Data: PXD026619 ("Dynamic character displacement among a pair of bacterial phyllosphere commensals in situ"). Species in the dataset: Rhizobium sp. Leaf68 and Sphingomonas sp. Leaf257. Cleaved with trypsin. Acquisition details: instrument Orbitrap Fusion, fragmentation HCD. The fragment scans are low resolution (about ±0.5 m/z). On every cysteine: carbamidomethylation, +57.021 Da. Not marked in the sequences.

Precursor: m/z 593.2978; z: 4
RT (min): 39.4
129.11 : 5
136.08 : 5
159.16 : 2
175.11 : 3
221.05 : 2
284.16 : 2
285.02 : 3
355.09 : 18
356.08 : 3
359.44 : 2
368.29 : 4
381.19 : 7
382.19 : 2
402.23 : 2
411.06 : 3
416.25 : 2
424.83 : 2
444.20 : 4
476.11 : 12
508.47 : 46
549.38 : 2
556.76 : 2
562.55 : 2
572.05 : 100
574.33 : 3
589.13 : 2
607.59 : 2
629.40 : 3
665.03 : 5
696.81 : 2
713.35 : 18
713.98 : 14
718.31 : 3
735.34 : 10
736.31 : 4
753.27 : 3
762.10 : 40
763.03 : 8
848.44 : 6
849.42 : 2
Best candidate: YKAENELPPADPGREESQIAR (secure)
Modifications: none; Theoretical neutral mass: 2369.1612 Da; Explained intensity: 72%; Bonds covered: 8 of 20; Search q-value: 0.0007; Precursor neutral mass: 2369.162 Da; Order not fixed by the main ion series: Y1-E6, P12-E16, S17-A20
Marked peaks:
129.11 : 5 = ?
136.08 : 5 = ?
159.16 : 2 = ?
175.11 : 3 = y1
221.05 : 2 = ?
284.16 : 2 = ?
285.02 : 3 = ?
355.09 : 18 = ?
356.08 : 3 = ?
359.44 : 2 = ?
368.29 : 4 = b6²⁺
381.19 : 7 = ?
382.19 : 2 = ?
402.23 : 2 = ?
411.06 : 3 = ?
416.25 : 2 = ?
424.83 : 2 = b7²⁺
444.20 : 4 = ?
476.11 : 12 = y13³⁺
508.47 : 46 = y14³⁺
549.38 : 2 = ?
556.76 : 2 = ?
562.55 : 2 = ?
572.05 : 100 = y10²⁺
574.33 : 3 = y5
589.13 : 2 = ?
607.59 : 2 = ?
629.40 : 3 = y11²⁺
665.03 : 5 = y12²⁺
696.81 : 2 = ?
713.35 : 18 = y13²⁺
713.98 : 14 = ?
718.31 : 3 = b6-NH3
735.34 : 10 = b6
736.31 : 4 = b6 M+1
753.27 : 3 = ?
762.10 : 40 = y14²⁺
763.03 : 8 = ?
848.44 : 6 = b7
849.42 : 2 = b7 M+1